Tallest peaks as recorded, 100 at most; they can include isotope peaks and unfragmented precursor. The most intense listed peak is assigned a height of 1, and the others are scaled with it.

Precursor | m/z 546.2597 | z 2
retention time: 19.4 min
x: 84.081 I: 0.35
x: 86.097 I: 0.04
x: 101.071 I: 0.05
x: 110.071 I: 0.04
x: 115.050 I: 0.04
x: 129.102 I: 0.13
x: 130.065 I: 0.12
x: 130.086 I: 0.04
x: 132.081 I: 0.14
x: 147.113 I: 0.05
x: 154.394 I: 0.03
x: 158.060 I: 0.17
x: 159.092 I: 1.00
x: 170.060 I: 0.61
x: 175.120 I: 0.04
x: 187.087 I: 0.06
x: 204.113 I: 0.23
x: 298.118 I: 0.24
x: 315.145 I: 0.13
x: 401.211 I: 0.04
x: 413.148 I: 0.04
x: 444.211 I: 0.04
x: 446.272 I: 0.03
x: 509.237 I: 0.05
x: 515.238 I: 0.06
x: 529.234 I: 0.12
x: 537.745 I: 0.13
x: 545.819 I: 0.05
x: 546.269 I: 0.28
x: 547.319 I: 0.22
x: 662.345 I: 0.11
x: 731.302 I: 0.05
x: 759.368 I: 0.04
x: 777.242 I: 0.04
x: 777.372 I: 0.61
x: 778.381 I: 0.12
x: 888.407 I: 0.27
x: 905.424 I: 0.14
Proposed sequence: WQDDTGK(+114.04)K
Confidence: 0.99
Other possibilities: none in contention
Mods: a diglycine remnant of ubiquitin on K7 | Elemental formula: C46H70N14O17 | Monoisotopic mass: 1090.5043 Da | Precursor error: +0.5 ppm | Intensity explained: 60% | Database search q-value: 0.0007 | Source protein: Large ribosomal subunit protein uL3 (Rpl3, P27659) | Species: Mus musculus
Matched peaks: 147.11 y1 | 446.27 y3 | 662.35 y5 | 777.37 y6 | 905.42 y7 | 315.15 b2 | 129.10 y1-H2O | 130.09 y1-NH3 | 759.37 y6-H2O | 888.41 y7-NH3 | 444.21 y7-H2O²⁺ | 298.12 b2-NH3 | 413.15 b3-NH3 | 537.75 p-NH3²⁺ | 401.21 int(TGK(+114.04)) | 84.08 Imm-K-NH3 | 101.07 Imm-Q | 159.09 Imm-W | 778.38 y6 iso1

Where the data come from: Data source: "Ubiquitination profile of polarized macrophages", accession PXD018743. Sample: Mus musculus. Urea lysis, DTT reduction, iodoacetamide alkylation, trypsin digestion, C18 desalting, K-ε-GG antibody enrichment (PTMScan); nanoLC on 30 cm C18 column, Q Exactive Plus data-dependent top 10, positive mode. Sample details: material: macrophages; treatment: vehicle (PBS); extract: K-ε-GG ubiquitin remnant peptide enrichment. Peptides were generated by digestion with trypsin. Fragmentation: HCD.